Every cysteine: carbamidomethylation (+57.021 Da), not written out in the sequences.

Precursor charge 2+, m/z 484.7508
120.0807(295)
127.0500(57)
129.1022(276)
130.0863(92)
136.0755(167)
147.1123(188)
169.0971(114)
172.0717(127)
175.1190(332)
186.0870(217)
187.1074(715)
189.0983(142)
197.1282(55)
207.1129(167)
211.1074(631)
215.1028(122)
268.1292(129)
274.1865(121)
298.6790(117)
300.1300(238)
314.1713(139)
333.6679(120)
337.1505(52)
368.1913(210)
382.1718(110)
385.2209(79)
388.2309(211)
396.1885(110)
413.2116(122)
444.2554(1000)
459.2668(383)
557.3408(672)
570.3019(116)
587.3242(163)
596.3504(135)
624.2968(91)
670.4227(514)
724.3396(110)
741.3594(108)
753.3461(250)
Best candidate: LN(-17.03)GNQANVR
Posterior probability: 0.50
Lower-ranked matches: LNGN(-17.03)QANVR (prob. 0.20)
Peak labels under the best match: 175.1190: y1; 211.1074: b2; 268.1292: b3; 274.1865: y2; 300.1300: int GNQ; 382.1718: b4; 388.2309: y3; 413.2116: int QANV; 459.2668: y4; 570.3019: y5-NH3; 587.3242: y5; 741.3594: y7-NH3

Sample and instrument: The digesting enzyme was trypsin. Ion dissociation was performed by HCD.